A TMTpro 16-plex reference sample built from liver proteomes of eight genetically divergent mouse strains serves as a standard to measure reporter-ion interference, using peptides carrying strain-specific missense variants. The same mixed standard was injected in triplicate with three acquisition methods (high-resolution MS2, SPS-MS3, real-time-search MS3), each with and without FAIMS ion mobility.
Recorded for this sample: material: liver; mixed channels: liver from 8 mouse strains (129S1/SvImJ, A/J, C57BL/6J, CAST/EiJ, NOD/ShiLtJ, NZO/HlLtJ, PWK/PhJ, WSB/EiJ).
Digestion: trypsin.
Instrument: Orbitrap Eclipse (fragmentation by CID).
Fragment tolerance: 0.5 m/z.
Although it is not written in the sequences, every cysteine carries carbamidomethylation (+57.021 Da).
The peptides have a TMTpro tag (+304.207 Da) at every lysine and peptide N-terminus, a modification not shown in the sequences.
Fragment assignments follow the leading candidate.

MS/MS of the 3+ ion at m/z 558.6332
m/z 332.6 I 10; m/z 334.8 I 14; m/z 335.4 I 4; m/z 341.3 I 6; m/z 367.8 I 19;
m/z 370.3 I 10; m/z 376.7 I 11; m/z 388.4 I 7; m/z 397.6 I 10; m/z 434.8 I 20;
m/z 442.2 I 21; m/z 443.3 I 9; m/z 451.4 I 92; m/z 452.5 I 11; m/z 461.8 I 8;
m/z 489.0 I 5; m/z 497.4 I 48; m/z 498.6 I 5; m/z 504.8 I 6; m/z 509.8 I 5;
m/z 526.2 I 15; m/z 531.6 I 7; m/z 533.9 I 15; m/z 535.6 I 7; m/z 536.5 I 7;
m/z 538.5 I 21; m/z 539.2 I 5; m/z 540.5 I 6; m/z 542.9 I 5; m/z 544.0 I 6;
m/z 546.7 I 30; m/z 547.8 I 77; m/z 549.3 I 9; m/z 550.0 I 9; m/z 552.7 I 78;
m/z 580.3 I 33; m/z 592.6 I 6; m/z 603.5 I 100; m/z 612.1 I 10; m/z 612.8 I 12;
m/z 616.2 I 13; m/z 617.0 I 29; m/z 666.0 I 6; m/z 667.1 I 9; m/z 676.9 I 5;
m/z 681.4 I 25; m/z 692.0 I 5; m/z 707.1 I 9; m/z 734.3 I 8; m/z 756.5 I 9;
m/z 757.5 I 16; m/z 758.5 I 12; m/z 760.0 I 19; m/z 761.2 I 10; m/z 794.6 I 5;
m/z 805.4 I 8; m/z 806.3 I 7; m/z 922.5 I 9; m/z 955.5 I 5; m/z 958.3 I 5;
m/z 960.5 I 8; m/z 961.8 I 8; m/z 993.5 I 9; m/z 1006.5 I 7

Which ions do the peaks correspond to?
y1: 451.4
y2: 580.3
y3: 681.4
y3^2: 341.3
y4^2: 376.7
y7^2: 549.3
b5: 794.6
b6: 922.5
b6^2: 461.8
b7: 993.5
b7^2: 497.4
b8^2: 547.8
b9^2: 612.8
b9-H2O^2: 603.5
precursor-H2O^3: 552.7
y1 iso1: 452.5

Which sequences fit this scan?
TGDESQATEK (secure)

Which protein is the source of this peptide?
Afamin (Afm, O89020), residues 597 to 606.

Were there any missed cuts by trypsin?
No.

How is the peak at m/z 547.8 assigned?
The signal at m/z 547.8 corresponds to b8^2, namely the first 8 residues (TGDESQAT), charge 2+.